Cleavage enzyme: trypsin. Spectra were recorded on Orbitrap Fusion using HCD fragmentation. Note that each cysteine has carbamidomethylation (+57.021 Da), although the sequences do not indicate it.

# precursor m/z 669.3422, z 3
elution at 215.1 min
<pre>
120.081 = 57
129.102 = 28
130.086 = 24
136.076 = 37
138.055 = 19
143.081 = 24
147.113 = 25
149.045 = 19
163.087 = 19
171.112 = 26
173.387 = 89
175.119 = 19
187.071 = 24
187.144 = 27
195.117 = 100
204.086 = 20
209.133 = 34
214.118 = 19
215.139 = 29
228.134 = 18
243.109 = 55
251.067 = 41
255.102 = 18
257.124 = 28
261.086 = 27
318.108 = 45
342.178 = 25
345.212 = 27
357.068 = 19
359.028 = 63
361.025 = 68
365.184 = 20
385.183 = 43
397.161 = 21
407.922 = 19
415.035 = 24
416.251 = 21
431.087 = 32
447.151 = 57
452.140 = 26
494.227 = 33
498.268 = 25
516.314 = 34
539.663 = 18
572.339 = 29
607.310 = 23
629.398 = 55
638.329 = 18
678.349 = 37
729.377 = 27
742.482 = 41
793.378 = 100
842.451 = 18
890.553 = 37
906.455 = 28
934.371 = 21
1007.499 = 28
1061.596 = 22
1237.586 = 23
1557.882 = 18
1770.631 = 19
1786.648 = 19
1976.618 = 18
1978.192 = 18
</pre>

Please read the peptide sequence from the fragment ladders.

The precursor at m/z 669.3422, charge 3+, has a neutral mass of 2005.005 Da.

From the C-terminus, the y series, with water plus one proton (19.018) as its origin:
y1 147.113: +128.095 = K
y3 365.184: +218.071 = a gap (could be A + M(+15.99), or M + S, in either order)
y4 494.227: +129.043 = E
y5 607.310: +113.083 = L/I
y6 678.349: +71.039 = A
y7 793.378: +115.029 = D
y8 906.455: +113.077 = L/I
y9 1007.499: +101.044 = T
y11 1237.586: +230.087 = a gap (could be E + T, in either order)
From the last y ion to the intact peptide (MH+): 768.43 = a stretch that the mass alone does not identify

Start at 1.007 (a proton) and follow the b series from the N-terminus:
b ion 143.081: +142.074 = perhaps A + A
b ion 257.124: +114.043 = N
b ion 385.183: +128.059 = Q
b ion 498.268: +113.085 = L/I

Between the cleavages of b 498.268 and y 1237.586, by the precursor mass: 271.17 = a stretch that the mass alone does not identify

Together the steps give [gap 142.074]NQL[gap 271.17][gap 230.087]TLDALE[gap 218.071]K, with each open stretch written as its mass. Leu and Ile weigh the same, so both are written L.

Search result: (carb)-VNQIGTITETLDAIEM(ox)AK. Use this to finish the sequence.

The gap of 142.074 is (carb)-V, calculated 142.074.
The gap of 271.17 is GTI, calculated 271.153.
The gap of 230.087 is TE, calculated 230.090.
The gap of 218.071 is M(ox)A, calculated 218.073.
Peptide mass: 2005.004 Da (calculated).

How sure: 85%
Annotation: 129.102 is y1-H2O, 130.086 is y1-NH3, 143.081 is b1, 147.113 is y1, 257.124 is b2, 365.184 is y3, 385.183 is b3, 494.227 is y4, 498.268 is b4, 607.310 is y5, 638.329 is b6-H2O, 678.349 is y6, 729.377 is y7-CH4SO, 793.378 is y7, 906.455 is y8, 1007.499 is y9, 1237.586 is y11